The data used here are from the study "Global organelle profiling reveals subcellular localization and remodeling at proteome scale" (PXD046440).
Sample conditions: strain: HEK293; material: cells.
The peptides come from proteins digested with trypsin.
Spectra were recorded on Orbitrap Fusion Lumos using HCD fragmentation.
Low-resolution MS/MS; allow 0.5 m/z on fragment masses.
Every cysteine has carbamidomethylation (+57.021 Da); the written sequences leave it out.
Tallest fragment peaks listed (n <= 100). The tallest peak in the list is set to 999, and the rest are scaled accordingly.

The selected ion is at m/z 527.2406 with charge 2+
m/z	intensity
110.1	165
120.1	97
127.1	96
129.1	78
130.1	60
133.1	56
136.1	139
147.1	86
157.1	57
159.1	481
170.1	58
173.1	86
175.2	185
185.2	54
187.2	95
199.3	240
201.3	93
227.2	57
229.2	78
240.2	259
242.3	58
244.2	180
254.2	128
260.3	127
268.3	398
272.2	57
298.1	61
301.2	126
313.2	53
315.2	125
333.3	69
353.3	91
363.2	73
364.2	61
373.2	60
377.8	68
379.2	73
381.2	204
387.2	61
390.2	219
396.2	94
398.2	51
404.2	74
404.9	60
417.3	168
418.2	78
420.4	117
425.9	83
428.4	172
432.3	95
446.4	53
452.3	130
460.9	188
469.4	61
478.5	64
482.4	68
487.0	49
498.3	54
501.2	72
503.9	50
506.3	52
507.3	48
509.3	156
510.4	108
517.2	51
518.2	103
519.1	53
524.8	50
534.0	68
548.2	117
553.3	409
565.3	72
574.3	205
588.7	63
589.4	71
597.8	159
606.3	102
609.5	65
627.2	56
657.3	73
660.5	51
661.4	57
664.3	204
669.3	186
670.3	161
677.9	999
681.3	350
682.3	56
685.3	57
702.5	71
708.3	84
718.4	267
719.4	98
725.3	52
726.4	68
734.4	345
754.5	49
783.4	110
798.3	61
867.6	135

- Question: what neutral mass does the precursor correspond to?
  Taking the proton mass 1.00728 off the m/z and then multiplying by 2 gives 1052.467 Da.

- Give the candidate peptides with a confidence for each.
  ADWQYSQR
Confidence in the match: 90%

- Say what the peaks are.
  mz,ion
136.1,immonium Y
157.1,y1-18
175.2,y1
187.2,b2
268.3,y4-18^2+
390.2,y3
501.2,b4
518.2,prec-18^2+
553.3,y4
664.3,b5
681.3,y5
682.3,y5 isotope
734.4,b6-17
867.6,y6

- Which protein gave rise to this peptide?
  Alpha/beta hydrolase domain-containing protein 17C (ABHD17C, Q6PCB6, Homo sapiens), residues 95 to 102.

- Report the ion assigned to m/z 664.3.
  m/z 664.3: b5, the first 5 residues (ADWQY), charge 1+.

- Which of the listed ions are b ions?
  b2, b4 and b5.

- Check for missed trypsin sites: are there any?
  No site was missed.